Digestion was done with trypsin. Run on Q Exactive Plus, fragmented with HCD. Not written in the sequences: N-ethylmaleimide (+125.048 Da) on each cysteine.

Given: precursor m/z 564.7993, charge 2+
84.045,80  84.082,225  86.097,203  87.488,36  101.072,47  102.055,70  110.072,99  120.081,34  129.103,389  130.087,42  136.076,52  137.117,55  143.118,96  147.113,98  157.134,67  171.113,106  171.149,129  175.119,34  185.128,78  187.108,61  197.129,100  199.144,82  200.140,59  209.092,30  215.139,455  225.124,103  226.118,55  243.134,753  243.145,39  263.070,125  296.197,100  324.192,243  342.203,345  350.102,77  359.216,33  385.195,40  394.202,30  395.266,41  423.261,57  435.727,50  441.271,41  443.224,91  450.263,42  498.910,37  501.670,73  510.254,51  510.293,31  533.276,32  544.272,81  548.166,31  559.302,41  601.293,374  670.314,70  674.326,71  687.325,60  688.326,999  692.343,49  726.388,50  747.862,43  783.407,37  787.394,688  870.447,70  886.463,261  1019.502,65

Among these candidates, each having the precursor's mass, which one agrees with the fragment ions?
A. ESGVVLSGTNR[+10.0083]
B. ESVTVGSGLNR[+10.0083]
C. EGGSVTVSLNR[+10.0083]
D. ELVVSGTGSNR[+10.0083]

D, namely ELVVSGTGSNR[+10.0083].

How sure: 0.99
Peaks accounted for:
y1	185.128
y4	443.224
y5	544.272
y6	601.293
y7	688.326
y8	787.394
y8++	394.202
y9	886.463
b2	243.134
b3	342.203
b4	441.271
y7-H2O	670.314
y8-H2O++	385.195
b2-H2O	225.124
b3-H2O	324.192
b4-H2O	423.261
b5-H2O	510.293
a1	102.055
a2	215.139
int VV-CO	171.149
int VS	187.108
int VV	199.144
Imm-E-H2O	84.045
Imm-L/I	86.097